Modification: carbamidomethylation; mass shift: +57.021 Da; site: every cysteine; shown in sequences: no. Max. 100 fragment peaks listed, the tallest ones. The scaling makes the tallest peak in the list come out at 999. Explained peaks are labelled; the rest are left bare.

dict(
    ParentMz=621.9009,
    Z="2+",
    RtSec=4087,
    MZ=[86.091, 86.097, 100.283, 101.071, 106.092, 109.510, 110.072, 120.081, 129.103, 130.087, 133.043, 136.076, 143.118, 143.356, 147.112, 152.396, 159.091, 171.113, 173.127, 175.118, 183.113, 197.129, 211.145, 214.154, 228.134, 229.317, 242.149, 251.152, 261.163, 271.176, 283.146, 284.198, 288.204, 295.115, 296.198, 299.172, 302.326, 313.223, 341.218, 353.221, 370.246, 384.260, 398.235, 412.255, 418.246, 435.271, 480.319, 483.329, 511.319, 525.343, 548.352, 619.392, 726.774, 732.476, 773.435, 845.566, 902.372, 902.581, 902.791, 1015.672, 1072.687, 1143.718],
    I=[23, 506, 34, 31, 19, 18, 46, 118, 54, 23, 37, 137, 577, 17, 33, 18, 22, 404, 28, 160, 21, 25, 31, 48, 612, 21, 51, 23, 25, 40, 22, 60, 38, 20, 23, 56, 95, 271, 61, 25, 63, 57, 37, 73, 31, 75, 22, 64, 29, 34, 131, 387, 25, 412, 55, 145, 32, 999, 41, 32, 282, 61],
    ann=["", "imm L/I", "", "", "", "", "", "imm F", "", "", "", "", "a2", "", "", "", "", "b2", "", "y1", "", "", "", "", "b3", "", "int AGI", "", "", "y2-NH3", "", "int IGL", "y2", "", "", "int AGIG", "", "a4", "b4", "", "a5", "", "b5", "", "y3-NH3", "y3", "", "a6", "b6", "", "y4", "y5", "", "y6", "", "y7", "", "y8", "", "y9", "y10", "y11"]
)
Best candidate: VAGIGLLALFLR
Match probability: 99%
Formula: C60H103N15O13
Protein: SSU ribosomal protein S12P/S23 (QR46_3110, A0A132NS75)
Position in protein: 131-142
Residues the ladder does not order: none

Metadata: Material from Giardia duodenalis assemblage B was analysed. Conditions of this sample: strain: WBC6; material: trophozoites; genotype: wild type (untransfected); medium: modified TYI-S-33. For digestion, trypsin was used. Fragmentation was carried out by HCD, with Q Exactive HF as the instrument.